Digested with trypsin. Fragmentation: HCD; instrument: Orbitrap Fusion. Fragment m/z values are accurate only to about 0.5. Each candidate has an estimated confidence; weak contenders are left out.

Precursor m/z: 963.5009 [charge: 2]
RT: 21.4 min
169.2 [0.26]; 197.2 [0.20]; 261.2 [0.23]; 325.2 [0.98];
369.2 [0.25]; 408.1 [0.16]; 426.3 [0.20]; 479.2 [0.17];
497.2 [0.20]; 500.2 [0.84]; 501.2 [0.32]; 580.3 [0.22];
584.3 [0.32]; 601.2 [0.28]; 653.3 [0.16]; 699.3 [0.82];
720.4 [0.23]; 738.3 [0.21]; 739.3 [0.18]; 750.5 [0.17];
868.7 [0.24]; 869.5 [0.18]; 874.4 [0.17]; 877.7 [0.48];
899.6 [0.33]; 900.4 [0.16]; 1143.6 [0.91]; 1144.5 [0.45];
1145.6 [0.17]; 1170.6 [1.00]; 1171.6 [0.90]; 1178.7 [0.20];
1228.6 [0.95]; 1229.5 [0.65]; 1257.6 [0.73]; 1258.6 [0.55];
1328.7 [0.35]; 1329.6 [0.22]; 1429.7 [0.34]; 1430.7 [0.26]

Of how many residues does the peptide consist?
The peptide is 21 residues long.

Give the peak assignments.
261.2 → y3+
500.2 → y6+
601.2 → y7+
874.4 → y10+
1170.6 → y13+
1257.6 → y14+
1328.7 → y15+
1429.7 → y16+
877.7 → y19++
369.2 → b4+
497.2 → b5+
584.3 → y7-NH3+
479.2 → b5-H2O+
580.3 → b6-H2O+
738.3 → b8-H2O+
501.2 → y6+ isotope
1171.6 → y13+ isotope
1258.6 → y14+ isotope
1329.6 → y15+ isotope
1430.7 → y16+ isotope

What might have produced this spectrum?
TAPVQTASPAQTTATPAAGGK
Certainty: 99%
Other candidates: none close